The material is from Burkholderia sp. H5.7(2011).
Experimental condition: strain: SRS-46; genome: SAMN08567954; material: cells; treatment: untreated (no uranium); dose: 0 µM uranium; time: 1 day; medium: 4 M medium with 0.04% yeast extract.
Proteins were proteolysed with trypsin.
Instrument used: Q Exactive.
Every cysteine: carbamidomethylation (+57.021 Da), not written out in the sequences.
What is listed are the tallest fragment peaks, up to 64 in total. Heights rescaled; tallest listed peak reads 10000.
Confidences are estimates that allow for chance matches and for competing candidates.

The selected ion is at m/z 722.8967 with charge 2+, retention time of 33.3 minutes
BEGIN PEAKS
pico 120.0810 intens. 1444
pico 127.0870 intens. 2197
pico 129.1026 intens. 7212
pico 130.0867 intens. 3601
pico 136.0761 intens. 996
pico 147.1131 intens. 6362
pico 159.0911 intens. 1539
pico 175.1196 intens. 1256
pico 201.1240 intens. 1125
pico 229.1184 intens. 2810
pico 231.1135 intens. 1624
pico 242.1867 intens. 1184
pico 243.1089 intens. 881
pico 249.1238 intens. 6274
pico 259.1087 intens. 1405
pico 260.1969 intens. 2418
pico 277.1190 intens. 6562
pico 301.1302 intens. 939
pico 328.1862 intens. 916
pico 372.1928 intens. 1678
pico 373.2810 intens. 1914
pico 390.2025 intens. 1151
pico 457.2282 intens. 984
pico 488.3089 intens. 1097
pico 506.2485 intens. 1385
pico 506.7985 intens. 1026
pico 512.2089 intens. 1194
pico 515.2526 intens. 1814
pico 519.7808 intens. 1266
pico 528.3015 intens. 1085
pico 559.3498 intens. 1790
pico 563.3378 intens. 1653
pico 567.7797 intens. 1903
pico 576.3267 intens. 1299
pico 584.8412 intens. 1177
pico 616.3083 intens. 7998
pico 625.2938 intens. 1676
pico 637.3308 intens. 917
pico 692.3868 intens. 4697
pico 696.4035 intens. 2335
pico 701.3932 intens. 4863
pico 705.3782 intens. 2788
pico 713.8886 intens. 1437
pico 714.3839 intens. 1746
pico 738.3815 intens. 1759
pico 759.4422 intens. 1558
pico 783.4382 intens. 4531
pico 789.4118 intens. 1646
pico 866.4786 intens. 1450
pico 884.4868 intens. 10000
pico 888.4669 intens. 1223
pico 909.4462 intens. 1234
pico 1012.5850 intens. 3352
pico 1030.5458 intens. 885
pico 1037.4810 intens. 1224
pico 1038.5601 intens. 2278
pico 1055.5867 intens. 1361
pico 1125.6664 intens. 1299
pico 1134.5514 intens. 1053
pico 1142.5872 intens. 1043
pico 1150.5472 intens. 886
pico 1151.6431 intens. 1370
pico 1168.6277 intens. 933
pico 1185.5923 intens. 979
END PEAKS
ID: EFLK(+43.01)TSHADLIK
Chance of being right: 0.90
Next best: none found
Chemical formula: C65H105N17O20
Precursor mass error: +4.6 ppm
Matched intensity: 57%
Bond coverage: 10 of 11
Source protein: ATP synthase subunit alpha (atpA, A0A108BUT7)
Protein positions: 473-484
Observed mass: 1443.779 Da
Order not fixed by the main ion series: E1-F2
Fragment annotation: 120.0810 (imm(F)); 129.1026 (y1-H2O); 130.0867 (y1-NH3); 147.1131 (y1); 201.1240 (internal-DL-CO); 229.1184 (internal-DL); 242.1867 (y2-H2O); 249.1238 (a2); 259.1087 (b2-H2O); 260.1969 (y2); 277.1190 (b2); 372.1928 (b3-H2O); 373.2810 (y3); 390.2025 (b3); 488.3089 (y4); 519.7808 (y9-NH3^2); 528.3015 (y9^2); 559.3498 (y5); 576.3267 (y10-NH3^2); 584.8412 (y10^2); 696.4035 (y6); 713.8886 (parent-H2O^2); 714.3839 (parent-NH3^2); 783.4382 (y7); 866.4786 (y8-H2O); 884.4868 (y8); 1038.5601 (y9-NH3); 1055.5867 (y9); 1151.6431 (y10-NH3); 1185.5923 (b10)